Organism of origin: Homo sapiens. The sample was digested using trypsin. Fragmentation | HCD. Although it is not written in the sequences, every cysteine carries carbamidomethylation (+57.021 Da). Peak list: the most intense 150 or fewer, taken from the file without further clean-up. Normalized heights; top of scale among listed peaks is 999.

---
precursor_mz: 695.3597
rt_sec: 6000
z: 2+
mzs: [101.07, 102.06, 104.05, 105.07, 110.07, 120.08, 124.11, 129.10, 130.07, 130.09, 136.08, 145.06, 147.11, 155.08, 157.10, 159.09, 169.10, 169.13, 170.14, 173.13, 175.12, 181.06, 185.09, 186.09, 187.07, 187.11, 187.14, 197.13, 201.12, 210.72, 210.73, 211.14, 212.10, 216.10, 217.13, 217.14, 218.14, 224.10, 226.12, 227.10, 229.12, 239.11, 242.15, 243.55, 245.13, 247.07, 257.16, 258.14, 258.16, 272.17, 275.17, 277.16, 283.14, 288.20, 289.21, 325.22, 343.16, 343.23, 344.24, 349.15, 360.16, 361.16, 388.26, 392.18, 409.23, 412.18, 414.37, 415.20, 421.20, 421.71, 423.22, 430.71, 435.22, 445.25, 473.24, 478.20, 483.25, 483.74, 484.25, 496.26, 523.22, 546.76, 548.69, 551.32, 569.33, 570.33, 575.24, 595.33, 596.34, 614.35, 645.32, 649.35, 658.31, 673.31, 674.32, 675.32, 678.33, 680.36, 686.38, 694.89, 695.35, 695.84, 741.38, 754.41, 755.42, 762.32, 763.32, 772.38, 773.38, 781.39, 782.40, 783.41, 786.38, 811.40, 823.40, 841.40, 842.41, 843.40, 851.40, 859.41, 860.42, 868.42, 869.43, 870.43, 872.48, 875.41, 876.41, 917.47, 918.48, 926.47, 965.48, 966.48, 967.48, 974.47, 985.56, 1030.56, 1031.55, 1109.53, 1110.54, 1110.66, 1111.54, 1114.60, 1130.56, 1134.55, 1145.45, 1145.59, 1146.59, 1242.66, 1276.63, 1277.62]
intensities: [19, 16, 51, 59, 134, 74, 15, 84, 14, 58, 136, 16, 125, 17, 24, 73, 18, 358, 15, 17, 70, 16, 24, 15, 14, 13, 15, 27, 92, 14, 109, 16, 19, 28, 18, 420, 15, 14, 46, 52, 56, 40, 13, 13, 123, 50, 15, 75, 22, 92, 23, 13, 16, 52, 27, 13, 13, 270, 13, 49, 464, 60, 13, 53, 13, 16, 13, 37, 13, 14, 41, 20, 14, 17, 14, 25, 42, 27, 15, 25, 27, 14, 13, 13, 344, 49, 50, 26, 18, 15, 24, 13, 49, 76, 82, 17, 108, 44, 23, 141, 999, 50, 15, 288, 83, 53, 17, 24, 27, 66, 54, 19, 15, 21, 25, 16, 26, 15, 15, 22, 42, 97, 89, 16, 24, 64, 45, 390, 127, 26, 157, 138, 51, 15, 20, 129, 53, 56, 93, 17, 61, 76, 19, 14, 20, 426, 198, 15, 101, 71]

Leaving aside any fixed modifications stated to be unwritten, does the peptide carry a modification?
The answer is no.

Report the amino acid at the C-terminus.
That is lysine (K).

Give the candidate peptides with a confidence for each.
IMDLYGQPEPVK [0.99]

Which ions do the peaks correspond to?
101.07 -> imm. Q, 102.06 -> imm. E, 104.05 -> imm. M, 129.10 -> y1-H2O, 130.09 -> y1-NH3, 136.08 -> imm. Y, 147.11 -> y1, 169.13 -> internal-PV-CO, 170.14 -> internal-PV-CO isotope, 186.09 -> internal-GQ, 197.13 -> internal-PV, 201.12 -> internal-DL-CO, 217.14 -> a2, 218.14 -> a2 isotope, 226.12 -> internal-QP, 227.10 -> internal-PE, 229.12 -> internal-DL, 245.13 -> b2, 247.07 -> internal-MD, 277.16 -> internal-LY, 283.14 -> internal-GQP, 325.22 -> y3-H2O, 343.23 -> y3, 344.24 -> y3 isotope, 349.15 -> internal-YGQ, 360.16 -> b3, 361.16 -> b3 isotope, 392.18 -> internal-DLY, 412.18 -> internal-GQPE, 423.22 -> internal-PEPV, 445.25 -> a4, 473.24 -> b4, 523.22 -> internal-MDLY, 551.32 -> y5-H2O, 569.33 -> y5, 570.33 -> y5 isotope, 680.36 -> y6-NH3, 754.41 -> y7, 755.42 -> y7 isotope, 917.47 -> y8, 918.48 -> y8 isotope, 1030.56 -> y9, 1145.59 -> y10, 1146.59 -> y10 isotope, 1276.63 -> y11

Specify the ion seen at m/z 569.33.
m/z 569.33 is y5: the last 5 residues (PEPVK), charge 1+.

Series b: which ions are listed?
b2, b3 and b4.

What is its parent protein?
Interleukin-36 gamma (IL36G, Q9NZH8), residues 104 to 115.